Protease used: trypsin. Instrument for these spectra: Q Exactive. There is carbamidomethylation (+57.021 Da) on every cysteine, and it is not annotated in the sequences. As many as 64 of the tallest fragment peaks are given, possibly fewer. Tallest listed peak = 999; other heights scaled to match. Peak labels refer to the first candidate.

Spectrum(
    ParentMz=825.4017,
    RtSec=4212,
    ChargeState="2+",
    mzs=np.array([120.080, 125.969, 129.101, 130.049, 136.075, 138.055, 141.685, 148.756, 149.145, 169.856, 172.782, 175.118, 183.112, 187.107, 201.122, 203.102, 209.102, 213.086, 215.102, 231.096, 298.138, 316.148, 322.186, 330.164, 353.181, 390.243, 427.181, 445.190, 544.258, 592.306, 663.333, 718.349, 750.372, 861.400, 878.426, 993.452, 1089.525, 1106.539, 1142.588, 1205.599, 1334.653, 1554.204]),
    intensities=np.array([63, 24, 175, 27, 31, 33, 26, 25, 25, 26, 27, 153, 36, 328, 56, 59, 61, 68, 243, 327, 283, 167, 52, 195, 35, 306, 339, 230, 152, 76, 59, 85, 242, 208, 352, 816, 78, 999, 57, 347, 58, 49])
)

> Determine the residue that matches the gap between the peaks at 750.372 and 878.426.
The spacing comes out at 128.054. That corresponds to glutamine (Q), residue mass 128.059.

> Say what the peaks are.
175.118 = y1; 390.243 = y3; 592.306 = y5; 663.333 = y6; 750.372 = y7; 878.426 = y8; 993.452 = y9; 1106.539 = y10; 1205.599 = y11; 1334.653 = y12; 718.349 = y13²⁺; 215.102 = b2; 316.148 = b3; 445.190 = b4; 544.258 = b5; 861.400 = y8-NH3; 1089.525 = y10-NH3; 298.138 = b3-H2O; 427.181 = b4-H2O; 187.107 = a2; 183.112 = internal VT-H2O; 201.122 = internal VT; 203.102 = internal TE-CO; 213.086 = internal TE-H2O; 231.096 = internal TE; 330.164 = internal VTE

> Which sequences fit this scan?
DVTEVLDQSASDSKR
Estimated confidence: confident, 99%

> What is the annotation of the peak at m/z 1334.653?
Peak m/z 1334.653 -> y12: the last 12 residues (EVLDQSASDSKR), charge 1+.

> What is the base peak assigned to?
At m/z 1106.539: y10, corresponding to the last 10 residues (LDQSASDSKR), charge 1+.